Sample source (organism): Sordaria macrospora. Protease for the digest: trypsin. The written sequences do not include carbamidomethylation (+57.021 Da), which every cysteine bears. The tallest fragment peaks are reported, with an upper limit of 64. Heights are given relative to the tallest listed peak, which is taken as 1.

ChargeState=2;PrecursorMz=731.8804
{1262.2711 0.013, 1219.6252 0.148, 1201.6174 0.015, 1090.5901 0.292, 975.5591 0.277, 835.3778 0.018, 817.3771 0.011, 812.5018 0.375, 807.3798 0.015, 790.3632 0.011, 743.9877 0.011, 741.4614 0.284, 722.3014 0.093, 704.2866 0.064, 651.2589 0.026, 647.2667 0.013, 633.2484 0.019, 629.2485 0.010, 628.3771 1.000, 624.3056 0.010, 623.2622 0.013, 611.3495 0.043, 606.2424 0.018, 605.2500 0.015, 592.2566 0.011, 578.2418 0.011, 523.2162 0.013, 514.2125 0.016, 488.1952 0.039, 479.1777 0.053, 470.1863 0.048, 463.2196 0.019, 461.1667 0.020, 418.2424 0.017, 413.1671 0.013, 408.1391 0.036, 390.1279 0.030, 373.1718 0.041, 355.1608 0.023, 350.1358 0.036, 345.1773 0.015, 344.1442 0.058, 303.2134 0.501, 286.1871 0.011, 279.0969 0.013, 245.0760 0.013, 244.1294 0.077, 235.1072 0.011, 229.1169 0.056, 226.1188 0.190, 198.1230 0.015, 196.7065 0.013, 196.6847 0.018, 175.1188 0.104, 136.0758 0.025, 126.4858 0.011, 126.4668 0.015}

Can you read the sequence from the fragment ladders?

Precursor m/z 731.8804 at 2+ works out to 1461.746 Da neutral mass.

y ions in order from the C-terminus, measured from water plus a proton (19.018):
y1 175.1188: +156.1010 = R
y2 303.2134: +128.0946 = K
y3 418.2424: +115.0290 = D
y5 628.3771: +210.1347 = a mass that would fit L/I + P
y6 741.4614: +113.0843 = L/I
y7 812.5018: +71.0404 = A
y8 975.5591: +163.0573 = Y
y9 1090.5901: +115.0310 = D
y10 1219.6252: +129.0351 = E
Last y ion to MH+: 243.13 = a mass that would fit D + K, or R + S

Beginning at a proton (1.007), read the b ions from the N-terminus:
b(n) 244.1294: +243.1221 = a mass that would fit D + K, or R + S
b(n) 373.1718: +129.0424 = E
b(n) 488.1952: +115.0234 = D
b(n) 651.2589: +163.0637 = Y
b(n) 722.3014: +71.0425 = A
b(n) 835.3778: +113.0764 = L/I

These steps get as far as [243.1221 Da]EDYAL[210.1347 Da]DKR, leaving the gaps open. L stands for leucine or isoleucine, which have the same mass.

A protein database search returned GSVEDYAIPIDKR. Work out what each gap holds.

243.1221 = GSV (calculated 243.122)
210.1347 = PI (calculated 210.137)
Total: 1461.746 Da calculated, 1461.746 Da from the precursor.

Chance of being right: 0.99
Peak labels:
* 175.12 = y(1) +R
* 303.21 = y(2) +K
* 418.24 = y(3) +D
* 628.38 = y(5) +PI
* 741.46 = y(6) +I
* 812.50 = y(7) +A
* 975.56 = y(8) +Y
* 1090.59 = y(9) +D
* 1219.63 = y(10) +E
* 244.13 = b(3) +GSV
* 373.17 = b(4) +E
* 488.20 = b(5) +D
* 651.26 = b(6) +Y
* 722.30 = b(7) +A
* 835.38 = b(8) +I
* 286.19 = y(2)-NH3
* 611.35 = y(5)-NH3
* 1201.62 = y(10)-H2O
* 226.12 = b(3)-H2O
* 355.16 = b(4)-H2O
* 470.19 = b(5)-H2O
* 633.25 = b(6)-H2O
* 704.29 = b(7)-H2O
* 817.38 = b(8)-H2O
* 345.18 = a(4)
* 623.26 = a(6)
* 229.12 = int VE
* 235.11 = int YA
* 245.08 = int ED
* 279.10 = int DY
* 344.14 = int VED
* 350.14 = int DYA
* 390.13 = int EDY-H2O
* 408.14 = int EDY
* 463.22 = int DYAI
* 479.18 = int EDYA
* 136.08 = Y immonium